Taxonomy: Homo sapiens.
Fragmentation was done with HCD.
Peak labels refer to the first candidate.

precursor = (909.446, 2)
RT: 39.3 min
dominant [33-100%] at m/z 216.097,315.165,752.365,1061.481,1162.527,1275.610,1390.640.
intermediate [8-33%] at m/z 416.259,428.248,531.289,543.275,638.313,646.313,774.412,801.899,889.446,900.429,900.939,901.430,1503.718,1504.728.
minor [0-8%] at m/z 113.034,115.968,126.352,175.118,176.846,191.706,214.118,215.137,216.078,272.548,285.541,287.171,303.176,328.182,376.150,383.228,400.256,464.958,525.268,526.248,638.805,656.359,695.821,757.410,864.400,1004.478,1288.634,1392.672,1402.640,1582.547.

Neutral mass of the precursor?
Neutral mass: 1816.877 Da; formula: (m/z − 1.00728) × 2.

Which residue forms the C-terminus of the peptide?
Arginine (R).

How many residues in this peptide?
16 residues long.

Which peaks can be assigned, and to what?
175.12 y1 | 303.18 y2 | 416.26 y3 | 531.29 y4 | 646.31 y5 | 774.41 y6 | 1061.48 y9 | 1162.53 y10 | 1275.61 y11 | 638.31 y11++ | 1390.64 y12 | 695.82 y12++ | 1503.72 y13 | 752.37 y13++ | 801.90 y14++ | 216.10 b2 | 315.17 b3 | 428.25 b4 | 543.28 b5 | 656.36 b6 | 757.41 b7 | 1402.64 b13 | 525.27 b5-H2O | 526.25 b5-NH3 | 287.17 a3 | 400.26 a4 | 900.43 prec-H2O++ | 900.94 prec-NH3++ | 214.12 NV internal | 215.14 LT internal | 1504.73 y13 isotope

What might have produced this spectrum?
TNVIDLTGDDKDDLQR [secure]

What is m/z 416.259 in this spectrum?
The ion y3 gives the peak at m/z 416.259; it corresponds to the last 3 residues (LQR), charge 1+.

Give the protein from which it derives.
Ubiquitin carboxyl-terminal hydrolase 25 (USP25, Q9UHP3), residues 89 to 104.

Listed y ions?
y1, y2, y3, y4, y5, y6, y9, y10, y11, y12, y13 and y14.

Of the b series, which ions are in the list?
b2, b3, b4, b5, b6, b7 and b13.